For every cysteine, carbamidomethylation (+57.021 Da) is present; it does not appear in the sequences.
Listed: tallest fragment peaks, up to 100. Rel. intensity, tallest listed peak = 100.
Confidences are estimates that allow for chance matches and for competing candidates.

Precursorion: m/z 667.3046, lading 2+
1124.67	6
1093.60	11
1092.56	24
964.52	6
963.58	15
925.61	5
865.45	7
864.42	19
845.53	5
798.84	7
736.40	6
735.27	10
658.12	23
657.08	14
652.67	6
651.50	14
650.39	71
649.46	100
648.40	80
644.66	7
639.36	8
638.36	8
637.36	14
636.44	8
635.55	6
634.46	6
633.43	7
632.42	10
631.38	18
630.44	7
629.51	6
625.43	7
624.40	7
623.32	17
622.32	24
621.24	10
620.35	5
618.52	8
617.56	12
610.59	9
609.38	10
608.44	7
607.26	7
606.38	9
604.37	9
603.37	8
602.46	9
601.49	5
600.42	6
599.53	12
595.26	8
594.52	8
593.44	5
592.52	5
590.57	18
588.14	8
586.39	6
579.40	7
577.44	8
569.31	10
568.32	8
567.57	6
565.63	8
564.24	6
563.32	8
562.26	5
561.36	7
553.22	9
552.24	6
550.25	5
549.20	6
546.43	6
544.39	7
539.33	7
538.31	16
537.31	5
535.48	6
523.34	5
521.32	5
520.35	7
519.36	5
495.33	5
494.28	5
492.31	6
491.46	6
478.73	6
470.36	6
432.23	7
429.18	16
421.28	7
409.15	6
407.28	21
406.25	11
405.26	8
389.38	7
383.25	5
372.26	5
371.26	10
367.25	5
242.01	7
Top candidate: LQEVECE(me)EQR 15%; alternatively LQEVE(me)CEEQR 15%; alternatively LQEVECEE(me)QR 5%
Matched peaks (first sequence): 1092.56 is y(8) | 864.42 is y(6) | 963.58 is y(7) | 599.53 is b(5) | 1093.60 is y(8)+i | 371.26 is b(3) | 735.27 is y(5) | 865.45 is y(6)+i | 432.23 is y(3) | 964.52 is y(7)+i | 736.40 is y(5)+i | 470.36 is b(4)

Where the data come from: Sample species: Homo sapiens. The study compares the proteome of ruptured (ulcerated) regions of human carotid atherosclerotic plaques with stable plaque tissue from the same specimens, using the PROTOMAP approach. The sample: material: carotid atherosclerotic plaque tissue; clinical group: carotid atherosclerosis; method: SDS-PAGE in-gel tryptic digest, label-free LC-MS/MS; fraction: gel band 7. Protease used: trypsin. The experiment used CID for fragmentation. Fragments were measured at unit resolution, so match them within 0.5 m/z.